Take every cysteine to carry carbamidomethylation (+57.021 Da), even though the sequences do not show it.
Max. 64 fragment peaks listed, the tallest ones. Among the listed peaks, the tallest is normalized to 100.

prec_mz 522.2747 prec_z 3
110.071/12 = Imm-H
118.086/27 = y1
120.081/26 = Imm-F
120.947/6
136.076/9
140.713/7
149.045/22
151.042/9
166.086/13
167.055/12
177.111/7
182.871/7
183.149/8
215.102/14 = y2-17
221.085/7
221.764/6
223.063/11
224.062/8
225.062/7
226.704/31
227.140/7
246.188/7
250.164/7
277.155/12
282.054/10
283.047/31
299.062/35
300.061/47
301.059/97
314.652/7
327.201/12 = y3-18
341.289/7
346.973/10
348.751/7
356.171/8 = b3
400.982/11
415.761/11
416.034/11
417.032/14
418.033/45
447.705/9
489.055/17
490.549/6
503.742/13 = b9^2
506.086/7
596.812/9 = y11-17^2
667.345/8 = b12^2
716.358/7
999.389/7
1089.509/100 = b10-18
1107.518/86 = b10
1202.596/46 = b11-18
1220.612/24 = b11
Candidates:
1) FAHIDGDHLTLLNV, 90%
Mods: none; Theoretical neutral mass: 1563.8045 Da; Precursor error: -1.4 ppm; Intensity explained: 39%; Cleavages seen: 6 of 13; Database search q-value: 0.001; From protein: ATP-dependent RNA helicase DHX15 (DHX15, O43143); Position in protein: 617-630; Neutral mass: 1563.802 Da; Order taken from the database: F1-H3, I4-L9

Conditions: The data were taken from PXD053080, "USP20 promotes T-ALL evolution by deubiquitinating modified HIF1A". Organism of origin: Homo sapiens. Conditions of this sample: material: cell lysate immunoprecipitate; genotype: USP20-Flag overexpression; treatment: anti-Flag (USP20-Flag) pull-down. The protein sample was treated with trypsin for digestion. Spectra were acquired on Orbitrap Exploris 480. The software merged each recognised isotope cluster into one peak at charge 1.